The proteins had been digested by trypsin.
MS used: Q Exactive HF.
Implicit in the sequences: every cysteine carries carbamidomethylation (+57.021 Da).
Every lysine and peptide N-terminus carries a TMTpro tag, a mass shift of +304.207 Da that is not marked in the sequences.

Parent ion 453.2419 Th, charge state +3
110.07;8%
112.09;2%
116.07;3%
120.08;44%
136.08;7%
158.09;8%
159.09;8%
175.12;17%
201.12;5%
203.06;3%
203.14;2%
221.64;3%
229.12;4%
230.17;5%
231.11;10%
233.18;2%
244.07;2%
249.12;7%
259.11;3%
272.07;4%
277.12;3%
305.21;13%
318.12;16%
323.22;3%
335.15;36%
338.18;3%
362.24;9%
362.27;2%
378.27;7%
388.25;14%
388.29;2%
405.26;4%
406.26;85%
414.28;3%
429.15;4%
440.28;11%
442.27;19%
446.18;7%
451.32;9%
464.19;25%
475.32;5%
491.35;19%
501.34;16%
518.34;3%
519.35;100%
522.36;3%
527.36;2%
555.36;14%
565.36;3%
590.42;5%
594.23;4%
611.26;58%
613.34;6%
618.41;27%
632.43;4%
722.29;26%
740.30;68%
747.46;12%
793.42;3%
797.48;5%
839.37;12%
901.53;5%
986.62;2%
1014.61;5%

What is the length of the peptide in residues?
The peptide has 8 residues.

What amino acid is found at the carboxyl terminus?
Arginine, i.e. R.

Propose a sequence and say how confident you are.
TIVEFECR (99%)

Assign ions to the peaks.
Imm-R-NH3: 112.09
Imm-F: 120.08
y1-NH3+: 158.09
y1+: 175.12
internal VE-CO: 201.12
internal VE: 229.12
internal EF-CO: 249.12
internal EF-H2O: 259.11
internal EF: 277.12
intact tag: 305.21
y2-NH3+: 318.12
y2+: 335.15
a1+: 378.27
b1+: 406.26
y3-H2O+: 446.18
y3+: 464.19
a2+: 491.35
b2-H2O+: 501.34
b2+: 519.35
a3+: 590.42
y4-NH3+: 594.23
y4+: 611.26
b3+: 618.41
y5-H2O+: 722.29
y5+: 740.30
b4+: 747.46
y6+: 839.37